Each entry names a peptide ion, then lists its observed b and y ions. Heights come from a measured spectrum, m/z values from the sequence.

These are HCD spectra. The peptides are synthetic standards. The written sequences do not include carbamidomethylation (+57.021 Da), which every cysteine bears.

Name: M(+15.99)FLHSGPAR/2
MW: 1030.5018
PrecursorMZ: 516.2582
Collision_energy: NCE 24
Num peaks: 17
175.119 12 y1
246.156 1 y2
295.111 37 b2
312.664 18 y6 2+
343.209 7 y3
369.206 23 y7 2+
400.230 28 y4
408.195 53 b3
442.741 6 y8 2+
487.262 71 y5
545.254 29 b4
624.321 100 y6
632.286 14 b5
689.308 4 b6
737.405 36 y7
857.397 8 b8
884.474 4 y8

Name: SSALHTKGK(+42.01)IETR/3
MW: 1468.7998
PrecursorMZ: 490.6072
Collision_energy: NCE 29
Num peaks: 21
175.071 17 b2
175.119 4 y1
246.108 20 b3
259.650 1 y4 2+
276.167 23 y2
359.193 1 b4
405.209 10 y3
437.261 9 y7 2+
476.764 7 b9 2+
487.785 36 y8 2+
496.251 5 b5
518.293 17 y4
556.315 100 y9 2+
597.828 4 b11 2+
612.857 37 y10 2+
648.375 56 y11 2+
688.399 2 y5
691.891 25 y12 2+
745.420 23 y6
873.515 11 y7
974.563 14 y8

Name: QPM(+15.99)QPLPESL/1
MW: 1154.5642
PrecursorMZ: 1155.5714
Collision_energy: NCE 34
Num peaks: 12
219.134 3 y2
226.119 7 b2
348.177 1 y3
373.154 100 b3
445.229 86 y4
501.213 6 b4
558.313 6 y5
598.265 2 b5
655.366 26 y6
711.349 5 b6
783.425 2 y7
930.460 2 y8

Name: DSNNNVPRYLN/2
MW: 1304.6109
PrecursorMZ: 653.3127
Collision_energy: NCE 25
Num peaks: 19
133.061 10 y1
203.066 2 b2
246.145 3 y2
317.109 1 b3
431.152 4 b4
449.212 2 b8 2+
530.744 6 b9 2+
545.195 9 b5
552.283 2 y9 2+
565.309 4 y4
587.286 3 b10 2+
644.263 21 b6
662.362 100 y5
761.430 13 y6
875.473 8 y7
897.417 2 b8
989.516 5 y8
1060.481 4 b9
1173.565 4 b10

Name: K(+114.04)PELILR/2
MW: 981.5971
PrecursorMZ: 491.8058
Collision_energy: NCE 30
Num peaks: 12
175.119 11 y1
288.203 7 y2
340.198 9 b2
370.737 12 y6 2+
401.287 8 y3
469.241 5 b3
514.371 10 y4
582.325 3 b4
643.414 25 y5
695.409 4 b5
740.466 100 y6
808.493 3 b6